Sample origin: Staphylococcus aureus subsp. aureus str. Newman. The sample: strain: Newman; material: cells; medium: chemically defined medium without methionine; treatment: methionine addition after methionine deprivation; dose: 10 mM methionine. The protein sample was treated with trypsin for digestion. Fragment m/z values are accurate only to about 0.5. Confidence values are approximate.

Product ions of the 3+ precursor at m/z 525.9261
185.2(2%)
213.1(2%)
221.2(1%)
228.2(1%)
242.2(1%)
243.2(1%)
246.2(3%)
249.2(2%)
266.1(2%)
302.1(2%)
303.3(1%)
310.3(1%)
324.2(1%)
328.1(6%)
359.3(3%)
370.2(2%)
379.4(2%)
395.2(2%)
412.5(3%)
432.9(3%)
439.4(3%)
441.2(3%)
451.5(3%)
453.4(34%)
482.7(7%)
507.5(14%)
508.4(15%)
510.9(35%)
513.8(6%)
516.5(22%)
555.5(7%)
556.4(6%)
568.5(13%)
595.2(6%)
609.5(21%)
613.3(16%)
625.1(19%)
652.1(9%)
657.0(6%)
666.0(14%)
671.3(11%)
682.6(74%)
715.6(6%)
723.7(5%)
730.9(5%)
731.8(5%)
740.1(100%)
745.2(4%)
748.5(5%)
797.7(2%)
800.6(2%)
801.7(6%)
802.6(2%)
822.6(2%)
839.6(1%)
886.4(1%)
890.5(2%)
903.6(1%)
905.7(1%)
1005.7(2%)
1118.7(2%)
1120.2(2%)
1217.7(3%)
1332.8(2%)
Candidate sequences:
1) PDDLDDFNREIVK: firm
Monoisotopic mass: 1574.7577 Da
Mass error: -0.7 ppm
Matched intensity: 65%
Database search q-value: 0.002
Source protein: Uncharacterized protein SAV1875 (SAV1875, P0A0K0)
Location: 156-168
Organism: Staphylococcus aureus
Peptide ends: one end was not made by the enzyme
Order not fixed by the main ion series: F7-E10
Ion assignments:
740.1 → y12^2+
682.6 → y11^2+
510.9 → y8^2+
453.4 → y7^2+
609.5 → b10^2+
625.1 → y10^2+
666.0 → b11^2+
568.5 → y9^2+
671.3 → b6
328.1 → b3
715.6 → b12^2+
657.0 → b11-H2O^2+
730.9 → y12-H2O^2+
359.3 → y3
441.2 → b4
246.2 → y2
1217.7 → b10
213.1 → b2